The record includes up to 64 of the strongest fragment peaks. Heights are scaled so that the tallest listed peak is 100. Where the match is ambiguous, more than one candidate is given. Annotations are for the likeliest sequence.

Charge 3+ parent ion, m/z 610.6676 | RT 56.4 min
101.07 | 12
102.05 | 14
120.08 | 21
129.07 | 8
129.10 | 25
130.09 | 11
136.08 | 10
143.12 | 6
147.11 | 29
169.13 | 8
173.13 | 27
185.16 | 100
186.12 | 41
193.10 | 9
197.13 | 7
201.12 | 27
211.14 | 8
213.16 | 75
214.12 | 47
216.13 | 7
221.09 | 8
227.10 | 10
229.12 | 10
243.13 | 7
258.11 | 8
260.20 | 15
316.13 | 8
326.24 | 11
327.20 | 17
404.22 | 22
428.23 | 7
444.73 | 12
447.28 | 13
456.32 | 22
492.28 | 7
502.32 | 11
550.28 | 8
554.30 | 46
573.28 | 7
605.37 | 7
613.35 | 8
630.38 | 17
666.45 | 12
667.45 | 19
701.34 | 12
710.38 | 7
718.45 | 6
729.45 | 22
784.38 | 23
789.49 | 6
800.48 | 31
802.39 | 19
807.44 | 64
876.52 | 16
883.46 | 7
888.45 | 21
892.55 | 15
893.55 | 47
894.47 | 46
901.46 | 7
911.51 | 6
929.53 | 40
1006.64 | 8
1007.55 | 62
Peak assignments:
- imm. Q, 101.07
- imm. E, 102.05
- y1-H2O, 129.10
- y1-NH3, 130.09
- y1, 147.11
- b2, 216.13
- y2, 260.20
- y4, 502.32
- b5, 573.28
- y5-NH3, 613.35
- y5, 630.38
- b7, 701.34
- y6, 729.45
- b8-H2O, 784.38
- y7, 800.48
- b8, 802.39
- b9, 901.46
- y8-H2O, 911.51
- y8, 929.53
Top candidate: SKEEVGATVEAVQELIK
Conf.: 0.99
PTMs: none
Molecular formula: C79H136N20O29
Theoretical neutral mass: 1828.9782 Da
Precursor mass error: +1.5 ppm
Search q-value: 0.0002
Protein: Spectrin beta chain (LOC116290061, A0A6P8HCV3)
Location: 1238-1254
Termini: one end was not made by the enzyme

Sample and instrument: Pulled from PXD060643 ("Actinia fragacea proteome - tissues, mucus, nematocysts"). The analysed material came from Actinia fragacea. Experimental condition: extract: SDT buffer protein extract, trypsin digest. Cleavage enzyme: trypsin. The data come from Q Exactive HF.